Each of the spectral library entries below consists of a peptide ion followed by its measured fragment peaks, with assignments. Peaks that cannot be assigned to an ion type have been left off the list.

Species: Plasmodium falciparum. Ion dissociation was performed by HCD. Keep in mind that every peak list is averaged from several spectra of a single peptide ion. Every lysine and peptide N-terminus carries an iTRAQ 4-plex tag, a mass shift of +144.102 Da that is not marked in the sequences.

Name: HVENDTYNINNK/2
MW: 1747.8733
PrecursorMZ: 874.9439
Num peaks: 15
110.07 80 Imm-H
136.08 28 Imm-Y
145.11 52 cleaved tag
282.17 30 b(1)
291.22 100 y(1)
381.24 17 b(2)
405.26 46 y(2)
502.28 13 y(3)-NH3
510.28 16 b(3)
519.30 45 y(3)
632.39 12 y(4)
739.35 15 b(5)
746.43 16 y(5)
866.43 14 prec-NH3++
1010.54 16 y(7)
Estimated probability: 99%

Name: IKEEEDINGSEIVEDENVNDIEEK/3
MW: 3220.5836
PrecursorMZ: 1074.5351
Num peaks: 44
145.10 23 cleaved tag
172.07 6 int. NG
199.07 7 int. SE-H2O
202.08 5 int. ND-CO
217.08 8 int. SE
226.08 6 int. EN-H2O
228.13 5 int. IN
229.11 8 int. DI
230.07 7 int. ND
241.08 9 int. EE-H2O
244.09 9 int. EN
245.07 9 int. ED
259.09 10 int. EE
291.21 68 y(1)
343.15 6 int. DIN
359.11 6 int. DEN
402.24 18 y(2)-H2O
420.25 33 y(2)
459.26 7 b(5)++
507.76 6 b(6)-H2O++
516.77 100 b(6)++
530.38 7 b(2)
531.28 16 y(3)-H2O
549.29 31 y(3)
573.31 24 b(7)++
630.33 32 b(8)++
658.84 32 b(9)++
659.42 8 b(3)
662.38 28 y(4)
693.35 33 b(10)-H2O++
702.36 11 b(10)++
757.87 28 b(11)-H2O++
766.88 26 b(11)++
777.40 11 y(5)
788.47 8 b(4)
891.44 25 y(6)
917.51 10 b(5)
990.51 9 y(7)
1032.53 37 b(6)
1104.56 7 y(8)
1145.62 13 b(7)
1259.67 8 b(8)
1477.66 5 y(11)
1532.75 5 b(11)
Estimated probability: 99%

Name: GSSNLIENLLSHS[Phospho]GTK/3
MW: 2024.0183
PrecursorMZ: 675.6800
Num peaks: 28
102.06 26 Imm-E
110.07 36 Imm-H
145.11 22 cleaved tag
183.11 12 int. LS-H2O
200.14 20 int. NL-CO
201.12 18 int. LS
225.10 11 int. SH
226.08 15 int. EN-H2O
228.13 28 int. NL
244.09 19 int. EN
291.22 100 y(1)
328.19 12 y(5)-H3PO4++
371.70 11 y(6)-H3PO4++
377.18 15 y(5)++
392.26 11 y(2)
449.29 41 y(3)
490.24 40 b(4)
518.31 42 y(4)-H3PO4
575.33 12 a(5)
603.32 74 b(5)
643.02 17 prec-H3PO4+++
655.37 26 y(5)-H3PO4
716.41 37 b(6)
742.40 38 y(6)-H3PO4
845.46 28 b(7)
855.48 19 y(7)-H3PO4
959.49 43 b(8)
1072.58 14 b(9)
Estimated probability: 99%

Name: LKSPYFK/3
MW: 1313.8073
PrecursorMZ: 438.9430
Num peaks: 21
136.08 7 Imm-Y
145.11 41 cleaved tag
230.20 5 a(1)
258.19 5 b(1)
265.70 4 b(2)++
273.20 4 y(1)-H2O
274.19 4 y(1)-NH3
291.21 100 y(1)
300.21 6 b(3)-H2O++
309.21 7 b(3)++
357.74 9 b(4)++
360.24 8 int. KS
432.94 6 prec-H2O+++
529.32 24 y(6)++
530.39 3 b(2)
589.43 3 a(3)
599.41 8 b(3)-H2O
601.35 29 y(3)
617.42 2 b(3)
698.40 30 y(4)
785.43 11 y(5)
Estimated probability: 98%

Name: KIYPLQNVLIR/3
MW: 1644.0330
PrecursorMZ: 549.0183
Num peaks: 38
136.08 50 Imm-Y
145.11 42 cleaved tag
158.09 12 y(1)-NH3
175.12 52 y(1)
183.15 23 int. PL-CO
209.16 67 b(1)++
211.14 10 int. PL
243.11 8 int. QN
265.70 37 b(2)++
271.18 13 y(2)-NH3
288.20 17 y(2)
339.20 10 int. PLQ
342.18 11 int. QNV
347.23 100 b(3)++
384.26 8 y(3)-NH3
395.76 13 b(4)++
401.29 40 y(3)
417.31 31 b(1)
452.30 20 b(5)++
453.25 7 int. PLQN
476.80 17 y(8)++
500.36 42 y(4)
502.40 16 a(2)
516.33 24 b(6)++
530.39 28 b(2)
543.34 23 prec-NH3+++
552.32 7 int. PLQNV
573.35 21 b(7)++
597.37 10 y(5)-NH3
614.40 100 y(5)
665.46 17 a(3)
693.45 56 b(3)
725.43 32 y(6)-NH3
742.46 93 y(6)
855.54 33 y(7)
903.59 16 b(5)
935.57 11 y(8)-NH3
952.60 71 y(8)
Estimated probability: 99%